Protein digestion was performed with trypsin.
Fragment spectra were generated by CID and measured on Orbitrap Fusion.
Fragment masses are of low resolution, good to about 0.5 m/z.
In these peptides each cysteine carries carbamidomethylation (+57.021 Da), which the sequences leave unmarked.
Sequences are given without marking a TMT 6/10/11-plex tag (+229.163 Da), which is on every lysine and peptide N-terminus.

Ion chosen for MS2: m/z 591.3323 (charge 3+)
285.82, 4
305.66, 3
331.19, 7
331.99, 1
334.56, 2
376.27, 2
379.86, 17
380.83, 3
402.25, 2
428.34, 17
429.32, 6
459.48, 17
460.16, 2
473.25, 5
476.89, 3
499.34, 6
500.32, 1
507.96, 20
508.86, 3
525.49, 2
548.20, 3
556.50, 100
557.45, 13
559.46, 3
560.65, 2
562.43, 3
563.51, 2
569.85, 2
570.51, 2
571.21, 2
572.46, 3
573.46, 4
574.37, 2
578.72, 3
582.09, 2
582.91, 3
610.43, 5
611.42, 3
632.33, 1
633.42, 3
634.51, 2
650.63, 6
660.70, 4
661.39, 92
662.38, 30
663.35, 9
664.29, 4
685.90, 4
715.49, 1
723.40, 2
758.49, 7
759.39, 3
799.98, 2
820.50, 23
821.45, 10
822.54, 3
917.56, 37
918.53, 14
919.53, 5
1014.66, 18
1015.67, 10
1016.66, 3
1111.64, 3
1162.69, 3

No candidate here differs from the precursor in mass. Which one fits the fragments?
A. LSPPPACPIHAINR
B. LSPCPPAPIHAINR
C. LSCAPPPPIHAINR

C, sequence LSCAPPPPIHAINR. Matched b and y ion counts: 11 for A, 10 for B and 18 for C.

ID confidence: very high, 99%
Peak labels: 556.50: y10^2; 661.39: b4; 917.56: y8; 662.38: b4 M+1; 820.50: y7; 507.96: y9^2; 1014.66: y9; 459.48: y8^2; 428.34: b6^2; 379.86: b5^2; 918.53: y8 M+1; 821.45: y7 M+1; 1015.67: y9 M+1; 758.49: b5; 650.63: b10^2; 610.43: y5; 473.25: y4; 685.90: b11^2; 305.66: y5^2; 476.89: b7^2; 633.42: a4; 562.43: a3; 1111.64: y10; 759.39: b5 M+1; 1162.69: b9; 723.40: y6